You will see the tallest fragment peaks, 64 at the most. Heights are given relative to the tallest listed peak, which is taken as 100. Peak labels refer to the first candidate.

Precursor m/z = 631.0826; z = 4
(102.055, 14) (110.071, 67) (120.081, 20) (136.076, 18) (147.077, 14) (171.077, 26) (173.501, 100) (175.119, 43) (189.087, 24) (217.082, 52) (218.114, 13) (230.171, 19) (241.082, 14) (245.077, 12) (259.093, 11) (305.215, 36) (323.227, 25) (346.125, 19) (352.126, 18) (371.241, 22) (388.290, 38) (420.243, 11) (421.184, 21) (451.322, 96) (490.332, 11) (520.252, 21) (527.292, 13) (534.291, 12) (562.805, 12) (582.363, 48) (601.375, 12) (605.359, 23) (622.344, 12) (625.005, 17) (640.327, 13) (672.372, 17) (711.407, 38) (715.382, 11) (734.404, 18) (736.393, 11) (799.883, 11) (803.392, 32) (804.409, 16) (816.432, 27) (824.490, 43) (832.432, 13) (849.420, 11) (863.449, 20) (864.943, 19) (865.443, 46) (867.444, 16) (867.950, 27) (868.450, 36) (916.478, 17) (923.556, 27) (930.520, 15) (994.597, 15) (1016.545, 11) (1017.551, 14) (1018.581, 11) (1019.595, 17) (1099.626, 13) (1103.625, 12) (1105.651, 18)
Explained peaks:
102.055,imm(E)
110.071,imm(H)
189.087,a2+
217.082,b2+
305.215,intact tag
346.125,b3+
421.184,internal-PDHA
451.322,y1+
520.252,internal-PDHAV
582.363,y2+
605.359,internal-GK(+304.21)D
672.372,y9++
711.407,y3+
734.404,internal-EGK(+304.21)D
799.883,b12++
824.490,y4+
849.420,b13++
923.556,y5+
994.597,y6+
Match: TDEEGK(+304.21)DVPDHAVLEMK(+304.21) (very high, 99%)
PTMs: a TMTpro tag on K6 and a TMTpro tag on K17
Chemical formula: C96[13C]14H179N23[15N]4O37S
Error: -0.6 ppm
Explained intensity: 40%
Bond coverage: 9 of 16
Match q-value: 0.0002
From protein: Heterogeneous nuclear ribonucleoprotein U-like protein 1 (Hnrnpul1, Q8VDM6)
Protein positions: 547-563
Order not shown by the fragments: T1-D2, E4-V8, P9-H11

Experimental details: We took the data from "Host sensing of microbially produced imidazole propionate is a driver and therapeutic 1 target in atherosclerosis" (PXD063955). This one is from Mus musculus. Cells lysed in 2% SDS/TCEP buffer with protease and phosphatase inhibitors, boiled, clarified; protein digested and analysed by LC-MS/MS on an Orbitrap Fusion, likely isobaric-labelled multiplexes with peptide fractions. Proteins were proteolysed with trypsin. Spectra were recorded on Orbitrap Fusion using HCD fragmentation.